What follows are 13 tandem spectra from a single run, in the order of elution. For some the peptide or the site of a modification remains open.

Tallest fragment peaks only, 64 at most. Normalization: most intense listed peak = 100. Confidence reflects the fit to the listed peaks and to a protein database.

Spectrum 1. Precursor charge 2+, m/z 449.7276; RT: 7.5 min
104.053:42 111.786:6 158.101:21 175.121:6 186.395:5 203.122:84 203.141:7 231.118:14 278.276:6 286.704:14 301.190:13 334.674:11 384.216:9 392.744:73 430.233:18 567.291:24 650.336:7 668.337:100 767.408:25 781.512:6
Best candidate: MVDKSYR
How sure: 0.65
Observed mass: 897.441 Da
Annotation: M immonium (104.05); y(1) (175.12); a(2) (203.12); b(2) (231.12); y(5)^2 (334.67); y(6)^2 (384.22); internal VDKS (430.23); y(5)-18 (650.34); y(5) (668.34); y(6) (767.41)

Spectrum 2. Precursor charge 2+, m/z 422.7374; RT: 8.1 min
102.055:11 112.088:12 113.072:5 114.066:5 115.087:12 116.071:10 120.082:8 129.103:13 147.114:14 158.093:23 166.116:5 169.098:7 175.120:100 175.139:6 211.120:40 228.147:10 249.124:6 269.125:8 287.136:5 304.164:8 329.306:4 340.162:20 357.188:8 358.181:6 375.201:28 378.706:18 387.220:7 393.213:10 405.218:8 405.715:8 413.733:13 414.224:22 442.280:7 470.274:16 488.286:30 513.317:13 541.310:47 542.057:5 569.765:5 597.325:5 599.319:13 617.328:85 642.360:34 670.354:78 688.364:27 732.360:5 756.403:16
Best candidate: ARELAER
How sure: 0.95
Error: +4.7 ppm; Observed mass: 843.460 Da
Annotation: E immonium (102.06); R-17 immonium (112.09); y(1)-17 (158.09); y(1) (175.12); b(2)-17 (211.12); b(2) (228.15); y(2)-17 (287.14); y(2) (304.16); b(3)-17 (340.16); b(3) (357.19); y(3) (375.20); y(6)-17^2 (378.71); y(6)^2 (387.22); parent-18^2 (413.73); parent-17^2 (414.22); a(4) (442.28); b(4) (470.27); y(4) (488.29); a(5) (513.32); b(5) (541.31); y(5)-18 (599.32); y(5) (617.33); a(6) (642.36); b(6) (670.35); y(6)-17 (756.40)

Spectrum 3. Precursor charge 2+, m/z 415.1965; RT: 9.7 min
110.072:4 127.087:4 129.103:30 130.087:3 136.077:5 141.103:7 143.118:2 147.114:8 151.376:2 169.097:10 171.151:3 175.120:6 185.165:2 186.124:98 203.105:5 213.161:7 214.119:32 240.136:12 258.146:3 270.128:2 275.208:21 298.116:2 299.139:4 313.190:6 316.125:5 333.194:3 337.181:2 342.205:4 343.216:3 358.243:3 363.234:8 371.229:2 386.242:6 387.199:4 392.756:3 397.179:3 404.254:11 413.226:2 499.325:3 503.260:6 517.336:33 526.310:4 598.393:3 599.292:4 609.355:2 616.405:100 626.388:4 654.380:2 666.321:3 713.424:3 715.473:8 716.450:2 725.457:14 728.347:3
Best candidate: no peptide assigned
Observed mass: 828.378 Da

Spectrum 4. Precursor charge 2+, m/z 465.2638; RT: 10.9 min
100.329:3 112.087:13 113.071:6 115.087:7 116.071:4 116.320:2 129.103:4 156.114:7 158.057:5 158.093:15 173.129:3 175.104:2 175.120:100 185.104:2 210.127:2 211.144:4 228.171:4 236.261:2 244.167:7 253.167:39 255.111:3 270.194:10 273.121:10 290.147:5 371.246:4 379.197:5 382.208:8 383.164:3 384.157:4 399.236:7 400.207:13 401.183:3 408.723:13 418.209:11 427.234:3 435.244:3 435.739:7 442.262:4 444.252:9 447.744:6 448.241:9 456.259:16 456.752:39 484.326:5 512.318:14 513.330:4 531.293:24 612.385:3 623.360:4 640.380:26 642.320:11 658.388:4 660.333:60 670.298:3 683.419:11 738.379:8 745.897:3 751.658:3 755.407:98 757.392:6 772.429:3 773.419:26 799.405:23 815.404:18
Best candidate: LRELQDR
How sure: 0.95
Error: +4.3 ppm; Observed mass: 928.513 Da
Annotation: R-17 immonium (112.09); y(1)-17 (158.09); y(1) (175.12); b(2)-17 (253.17); b(2) (270.19); y(2)-17 (273.12); y(2) (290.15); a(3) (371.25); b(3)-17 (382.21); b(3) (399.24); y(6)-17^2 (400.21); y(3)-17 (401.18); y(6)^2 (408.72); y(3) (418.21); parent-18^2 (456.26); parent-17^2 (456.75); a(4) (484.33); b(4) (512.32); y(4) (531.29); a(5) (612.39); b(5) (640.38); y(5)-18 (642.32); y(5) (660.33); b(6)-17 (738.38); b(6) (755.41); y(6)-17 (799.41)

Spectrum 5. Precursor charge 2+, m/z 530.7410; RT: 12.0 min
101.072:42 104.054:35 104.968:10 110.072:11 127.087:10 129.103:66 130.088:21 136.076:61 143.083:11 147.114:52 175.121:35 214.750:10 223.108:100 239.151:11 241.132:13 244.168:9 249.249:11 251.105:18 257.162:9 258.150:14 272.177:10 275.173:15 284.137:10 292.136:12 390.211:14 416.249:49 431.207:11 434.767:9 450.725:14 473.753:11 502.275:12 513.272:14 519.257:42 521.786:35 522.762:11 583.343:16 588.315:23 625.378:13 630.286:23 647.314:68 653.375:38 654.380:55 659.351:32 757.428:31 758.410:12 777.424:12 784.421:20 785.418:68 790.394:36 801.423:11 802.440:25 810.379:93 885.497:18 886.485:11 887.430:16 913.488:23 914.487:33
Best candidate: SYYQESQR
How sure: 0.90
Error: +5.0 ppm; Observed mass: 1059.467 Da
Annotation: Q immonium (101.07); Y immonium (136.08); y(1) (175.12); a(2) (223.11); b(2) (251.11); y(3) (390.21); y(4) (519.26); y(5)-17 (630.29); y(5) (647.31); y(6) (810.38)

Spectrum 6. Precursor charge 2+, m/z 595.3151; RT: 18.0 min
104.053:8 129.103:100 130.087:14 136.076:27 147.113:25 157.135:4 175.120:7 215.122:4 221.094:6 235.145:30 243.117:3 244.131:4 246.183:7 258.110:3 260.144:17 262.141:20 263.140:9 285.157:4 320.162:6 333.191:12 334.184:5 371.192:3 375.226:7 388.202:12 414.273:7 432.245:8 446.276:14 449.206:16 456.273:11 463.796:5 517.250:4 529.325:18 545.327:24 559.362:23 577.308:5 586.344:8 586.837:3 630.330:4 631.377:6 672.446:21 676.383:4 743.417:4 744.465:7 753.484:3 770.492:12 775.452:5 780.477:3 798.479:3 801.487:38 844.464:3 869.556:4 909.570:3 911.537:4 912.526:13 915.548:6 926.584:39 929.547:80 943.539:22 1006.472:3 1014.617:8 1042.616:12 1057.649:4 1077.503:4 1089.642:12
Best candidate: unassigned
Observed mass: 1188.616 Da
Some peaks fit a peptide that may have been co-isolated: VYGVTRVPAVK, 2+, precursor 594.86. Ions: y(1) (147.11); y(2) (246.18); b(2) (263.14); b(3) (320.16); y(4) (414.27); y(7) (770.49); y(8) (869.56); y(9) (926.58); b(9) (943.54); y(10) (1089.64)

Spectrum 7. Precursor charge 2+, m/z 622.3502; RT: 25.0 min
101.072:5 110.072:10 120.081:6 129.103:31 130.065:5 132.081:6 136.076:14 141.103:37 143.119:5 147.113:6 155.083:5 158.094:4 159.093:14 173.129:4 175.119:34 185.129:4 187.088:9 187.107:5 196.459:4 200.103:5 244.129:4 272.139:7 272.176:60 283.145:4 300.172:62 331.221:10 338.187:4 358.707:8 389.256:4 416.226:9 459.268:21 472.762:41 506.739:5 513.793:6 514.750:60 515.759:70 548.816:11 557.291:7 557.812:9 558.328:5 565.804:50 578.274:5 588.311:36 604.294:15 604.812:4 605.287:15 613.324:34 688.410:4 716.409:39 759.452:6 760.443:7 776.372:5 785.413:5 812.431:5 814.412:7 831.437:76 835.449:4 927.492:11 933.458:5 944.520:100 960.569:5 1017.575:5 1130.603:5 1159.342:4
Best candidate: LWLDKEGNLR
How sure: 0.90
Error: +11.1 ppm; Observed mass: 1242.686 Da
Annotation: y(1)-17 (158.09); W immonium (159.09); y(1) (175.12); internal DK (244.13); a(2) (272.18); b(2) (300.17); y(6)^2 (358.71); y(7)^2 (416.23); y(4) (459.27); y(8)^2 (472.76); y(9)-17^2 (557.29); y(9)^2 (565.80); y(5) (588.31); y(6) (716.41); b(6) (785.41); y(7)-17 (814.41); y(7) (831.44); y(8)-17 (927.49); y(8) (944.52); y(9) (1130.60)

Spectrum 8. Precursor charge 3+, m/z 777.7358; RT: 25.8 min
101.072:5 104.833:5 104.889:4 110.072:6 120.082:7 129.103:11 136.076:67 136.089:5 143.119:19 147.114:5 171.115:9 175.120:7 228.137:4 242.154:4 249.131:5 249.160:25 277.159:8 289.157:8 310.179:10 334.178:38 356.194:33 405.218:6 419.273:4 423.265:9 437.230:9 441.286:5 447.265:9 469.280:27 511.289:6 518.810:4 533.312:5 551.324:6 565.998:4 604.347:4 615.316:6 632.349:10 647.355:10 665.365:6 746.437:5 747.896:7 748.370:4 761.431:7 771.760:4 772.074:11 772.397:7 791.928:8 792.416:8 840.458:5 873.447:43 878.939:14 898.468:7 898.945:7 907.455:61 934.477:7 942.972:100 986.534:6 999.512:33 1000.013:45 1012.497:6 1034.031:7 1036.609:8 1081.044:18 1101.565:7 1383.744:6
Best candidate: no confident match
Observed mass: 2330.186 Da

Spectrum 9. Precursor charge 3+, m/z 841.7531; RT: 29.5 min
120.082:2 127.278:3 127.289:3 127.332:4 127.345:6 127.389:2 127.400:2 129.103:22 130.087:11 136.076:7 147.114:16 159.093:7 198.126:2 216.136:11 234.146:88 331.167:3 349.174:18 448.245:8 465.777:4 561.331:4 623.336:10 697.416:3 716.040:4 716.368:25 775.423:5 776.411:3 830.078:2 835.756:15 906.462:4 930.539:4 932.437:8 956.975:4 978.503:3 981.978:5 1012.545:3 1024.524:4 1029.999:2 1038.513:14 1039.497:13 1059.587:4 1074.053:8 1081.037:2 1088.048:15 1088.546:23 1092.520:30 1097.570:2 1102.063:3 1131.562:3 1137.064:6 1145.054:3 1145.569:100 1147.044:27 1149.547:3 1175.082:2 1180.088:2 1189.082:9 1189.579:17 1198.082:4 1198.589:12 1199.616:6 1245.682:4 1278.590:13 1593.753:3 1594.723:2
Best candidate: none found
Observed mass: 2522.237 Da

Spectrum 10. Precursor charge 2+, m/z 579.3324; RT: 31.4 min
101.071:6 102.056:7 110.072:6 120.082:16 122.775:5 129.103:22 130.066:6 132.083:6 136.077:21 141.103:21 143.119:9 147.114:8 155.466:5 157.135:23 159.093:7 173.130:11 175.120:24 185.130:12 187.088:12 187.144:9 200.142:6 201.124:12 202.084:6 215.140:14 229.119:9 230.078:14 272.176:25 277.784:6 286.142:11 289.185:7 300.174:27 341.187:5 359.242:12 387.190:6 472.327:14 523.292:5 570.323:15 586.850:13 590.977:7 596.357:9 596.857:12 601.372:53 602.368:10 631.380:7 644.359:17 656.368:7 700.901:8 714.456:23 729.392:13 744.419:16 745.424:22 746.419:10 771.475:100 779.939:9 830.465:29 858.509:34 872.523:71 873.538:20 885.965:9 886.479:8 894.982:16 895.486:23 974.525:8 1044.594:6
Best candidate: no confident match
Observed mass: 1156.650 Da

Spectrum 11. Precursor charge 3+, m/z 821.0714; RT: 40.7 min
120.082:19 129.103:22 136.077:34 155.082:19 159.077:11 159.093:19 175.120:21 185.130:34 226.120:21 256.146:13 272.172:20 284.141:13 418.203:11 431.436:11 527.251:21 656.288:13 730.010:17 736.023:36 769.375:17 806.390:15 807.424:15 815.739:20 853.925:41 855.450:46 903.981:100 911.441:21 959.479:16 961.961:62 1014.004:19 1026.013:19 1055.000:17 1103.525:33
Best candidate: no peptide assigned
Observed mass: 2460.192 Da

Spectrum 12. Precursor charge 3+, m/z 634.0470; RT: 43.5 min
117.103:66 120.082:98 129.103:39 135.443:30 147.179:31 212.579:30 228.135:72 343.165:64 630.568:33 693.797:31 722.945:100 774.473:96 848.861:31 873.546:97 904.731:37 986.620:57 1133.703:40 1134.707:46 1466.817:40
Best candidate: ARDLPTIFIVSAVELKK
How sure: 0.90
Error: -0.1 ppm; Observed mass: 1899.119 Da
Annotation: F immonium (120.08); y(1)-18 (129.10); y(13)^2 (722.95); y(7) (774.47); y(8) (873.55); y(9) (986.62); y(10) (1133.70); y(10)+i (1134.71)

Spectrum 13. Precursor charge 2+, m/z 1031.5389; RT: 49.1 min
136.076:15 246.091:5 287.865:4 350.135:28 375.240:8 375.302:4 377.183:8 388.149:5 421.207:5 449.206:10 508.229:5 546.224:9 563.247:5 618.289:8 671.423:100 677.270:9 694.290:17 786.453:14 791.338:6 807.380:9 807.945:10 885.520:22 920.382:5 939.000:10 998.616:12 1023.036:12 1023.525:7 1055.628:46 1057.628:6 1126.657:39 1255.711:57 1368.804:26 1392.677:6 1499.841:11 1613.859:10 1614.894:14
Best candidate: TSQM(+15.99)TELENLINDLIRR
How sure: 0.65
Observed mass: 2061.063 Da
Annotation: y(6) (786.45); parent-17^2 (1023.04); y(9) (1126.66); y(10) (1255.71); y(11) (1368.80)

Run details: The sample under study is from Desulfofundulus sp. TPOSR. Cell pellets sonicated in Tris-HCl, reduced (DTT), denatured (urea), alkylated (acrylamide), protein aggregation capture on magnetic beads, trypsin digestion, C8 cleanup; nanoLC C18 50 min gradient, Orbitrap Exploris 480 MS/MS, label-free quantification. Conditions of this sample: strain: TPOSR (DSM 110707); genome: GCF_011393055.1; material: cells; treatment: lactate (20 mM) as electron donor; time: mid-exponential phase. Enzyme: trypsin. Precursors were fragmented using HCD; instrument: Orbitrap Exploris 480.